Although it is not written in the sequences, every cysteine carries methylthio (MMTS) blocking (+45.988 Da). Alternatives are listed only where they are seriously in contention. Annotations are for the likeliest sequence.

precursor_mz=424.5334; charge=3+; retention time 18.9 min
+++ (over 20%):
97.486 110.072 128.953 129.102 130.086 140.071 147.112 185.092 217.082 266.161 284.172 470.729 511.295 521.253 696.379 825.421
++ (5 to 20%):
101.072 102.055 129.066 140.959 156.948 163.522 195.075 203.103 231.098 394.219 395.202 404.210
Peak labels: {"immonium Q": 101.072, "a1": 102.055, "immonium H": 110.072, "y1-H2O": 129.102, "y1-NH3": 130.086, "y1": 147.112, "a2": 203.103, "internal TD": 217.082, "b2": 231.098, "y2-H2O": 266.161, "y2": 284.172, "y3-H2O": 394.219, "y3-NH3": 395.202, "y7-H2O(2+)": 404.210, "y8(2+)": 470.729, "y4": 511.295, "y9(2+)": 521.253, "y6": 696.379, "y7": 825.421}
Match: ETTDEGQVQHK
Probability: 99%
Theoretical neutral mass: 1270.5790 Da | Matched intensity: 64% | Organism: Saccharomyces cerevisiae | Neutral mass: 1270.578 Da | Residues whose order the peaks leave open: E1-T2, G6-Q7, V8-Q9

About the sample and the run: Sample: Saccharomyces cerevisiae. Recorded for this sample: material: whole cell lysate, affinity pulldown eluate; medium: YPD; time: mid-exponential phase. The digest was prepared with trypsin. The mass spectrometer used for acquisition was Q Exactive.